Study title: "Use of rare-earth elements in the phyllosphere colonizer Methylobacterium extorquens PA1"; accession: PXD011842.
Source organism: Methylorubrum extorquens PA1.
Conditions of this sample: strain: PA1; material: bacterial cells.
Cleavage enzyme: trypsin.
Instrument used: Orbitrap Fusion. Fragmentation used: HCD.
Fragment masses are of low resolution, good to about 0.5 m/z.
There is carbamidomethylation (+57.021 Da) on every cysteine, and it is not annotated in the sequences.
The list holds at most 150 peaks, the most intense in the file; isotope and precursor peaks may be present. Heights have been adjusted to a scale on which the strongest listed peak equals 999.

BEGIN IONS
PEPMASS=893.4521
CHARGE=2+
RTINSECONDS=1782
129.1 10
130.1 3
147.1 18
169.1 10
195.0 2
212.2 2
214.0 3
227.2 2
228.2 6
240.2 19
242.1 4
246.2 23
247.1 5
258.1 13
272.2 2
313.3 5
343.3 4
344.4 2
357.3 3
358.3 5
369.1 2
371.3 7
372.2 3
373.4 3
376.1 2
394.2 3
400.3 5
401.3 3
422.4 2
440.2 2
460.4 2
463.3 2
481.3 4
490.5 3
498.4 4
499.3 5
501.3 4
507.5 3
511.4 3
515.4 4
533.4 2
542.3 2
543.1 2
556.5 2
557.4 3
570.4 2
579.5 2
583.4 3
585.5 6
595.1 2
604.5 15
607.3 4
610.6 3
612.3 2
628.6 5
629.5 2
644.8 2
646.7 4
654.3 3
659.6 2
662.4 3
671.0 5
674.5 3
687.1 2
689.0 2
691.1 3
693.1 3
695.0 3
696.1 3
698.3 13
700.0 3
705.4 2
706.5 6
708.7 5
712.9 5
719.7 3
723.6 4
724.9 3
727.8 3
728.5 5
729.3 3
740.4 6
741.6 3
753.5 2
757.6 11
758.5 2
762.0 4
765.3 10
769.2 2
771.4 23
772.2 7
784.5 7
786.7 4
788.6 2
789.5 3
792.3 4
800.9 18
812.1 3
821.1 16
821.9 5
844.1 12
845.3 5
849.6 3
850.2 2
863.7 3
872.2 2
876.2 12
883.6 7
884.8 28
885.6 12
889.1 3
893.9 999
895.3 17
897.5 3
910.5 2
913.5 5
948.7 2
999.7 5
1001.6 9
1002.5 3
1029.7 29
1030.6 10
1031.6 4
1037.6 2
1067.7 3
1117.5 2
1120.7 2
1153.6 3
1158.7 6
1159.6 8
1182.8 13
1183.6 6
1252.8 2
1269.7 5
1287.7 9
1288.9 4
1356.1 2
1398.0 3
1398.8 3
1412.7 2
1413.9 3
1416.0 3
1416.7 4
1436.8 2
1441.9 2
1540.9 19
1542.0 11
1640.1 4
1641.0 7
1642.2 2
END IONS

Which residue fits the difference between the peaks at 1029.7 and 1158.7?
Observed 129.0, residue mass 129.0, matched to glutamate (E).

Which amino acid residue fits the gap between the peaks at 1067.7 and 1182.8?
The gap equals 115.1 and corresponds to aspartate (D), which has a residue mass of 115.0.

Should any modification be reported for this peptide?
None.

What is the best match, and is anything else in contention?
VSALQEEPGRDGTAEVK (prob. 99%)

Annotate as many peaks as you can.
y1-H2O 129.1; y1 147.1; b2-H2O 169.1; b3-H2O 240.2; y2 246.2; b3 258.1; y3-H2O 357.3; y3-NH3 358.3; b4 371.3; b5-H2O 481.3; b5 499.3; y10 2+ 515.4; y6 604.5; b6 628.6; b6 isotope 629.5; y13 2+ 708.7; b7-NH3 740.4; b7 757.6; b7 isotope 758.5; y14 2+ 765.3; y16 2+ 844.1; prec-H2O 2+ 884.8; y10 1029.7; y10 isotope 1030.6; b10 1067.7; y11 1158.7; b11 1182.8; y12-H2O 1269.7; y12 1287.7; y12 isotope 1288.9; y13 1416.0; b15 1540.9; b15 isotope 1542.0; b16 1640.1

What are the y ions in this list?
y1, y2, y6, y10, y11, y12, y13, y14 and y16.

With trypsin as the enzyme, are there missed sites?
1 missed, following R10.